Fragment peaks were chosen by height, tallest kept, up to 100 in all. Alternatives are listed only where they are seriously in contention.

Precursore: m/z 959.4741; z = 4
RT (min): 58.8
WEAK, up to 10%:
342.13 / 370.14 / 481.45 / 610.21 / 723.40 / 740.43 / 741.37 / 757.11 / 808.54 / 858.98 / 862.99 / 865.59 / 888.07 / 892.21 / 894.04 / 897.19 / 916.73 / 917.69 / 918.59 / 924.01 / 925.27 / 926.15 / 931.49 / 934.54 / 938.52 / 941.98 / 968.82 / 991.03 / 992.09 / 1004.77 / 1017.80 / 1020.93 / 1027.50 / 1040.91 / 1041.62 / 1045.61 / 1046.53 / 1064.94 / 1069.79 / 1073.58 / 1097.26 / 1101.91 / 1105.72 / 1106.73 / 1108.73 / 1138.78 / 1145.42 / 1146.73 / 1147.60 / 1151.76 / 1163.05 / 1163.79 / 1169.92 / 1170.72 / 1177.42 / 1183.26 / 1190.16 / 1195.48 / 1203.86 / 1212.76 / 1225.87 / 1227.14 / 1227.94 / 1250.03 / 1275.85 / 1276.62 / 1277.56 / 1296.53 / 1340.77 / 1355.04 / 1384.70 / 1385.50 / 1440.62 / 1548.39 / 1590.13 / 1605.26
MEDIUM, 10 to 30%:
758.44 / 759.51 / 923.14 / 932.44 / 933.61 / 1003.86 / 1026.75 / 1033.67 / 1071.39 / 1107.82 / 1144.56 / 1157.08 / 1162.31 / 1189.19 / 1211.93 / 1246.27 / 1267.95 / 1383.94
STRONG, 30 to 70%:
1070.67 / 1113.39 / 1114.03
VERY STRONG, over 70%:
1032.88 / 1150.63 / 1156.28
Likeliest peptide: VGNVQELSELSEQVLETLHDAMHETLC[+71.0371]PGVTDAAK - 0.90
Modified residues: propionamide on C27
Mass error: +5.8 ppm
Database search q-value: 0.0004
Source protein: Collagen alpha-3(VI) chain (COL6A3, P12111)
Taxon: Homo sapiens
Measured neutral mass: 3833.867 Da
Peak annotations:
mz,ion
370.14,b4
723.40,b7-NH3
758.44,y8
759.51,y8 isotope
923.14,y25+++
932.44,y9
933.61,y9 isotope
938.52,b9-H2O
1003.86,y27+++
1026.75,b27+++ or y28-H2O+++
1027.50,y10-H2O
1032.88,y28+++
1045.61,y10
1046.53,y10 isotope
1070.67,y29+++
1105.72,y20++
1113.39,y30+++
1144.56,b31+++
1156.28,y31+++
1162.31,y21++
1189.19,y32+++
1211.93,y22++ or b22++
1246.27,y34+++
1383.94,y25++
1548.39,y28++

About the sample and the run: The specimen is from Homo sapiens. Conditions of this sample: clinical group: herniated disc. Protease for the digest: trypsin. The measurements used LTQ Orbitrap Velos as the mass spectrometer and CID for fragmentation. MS2 resolution: low (0.5 m/z tolerance).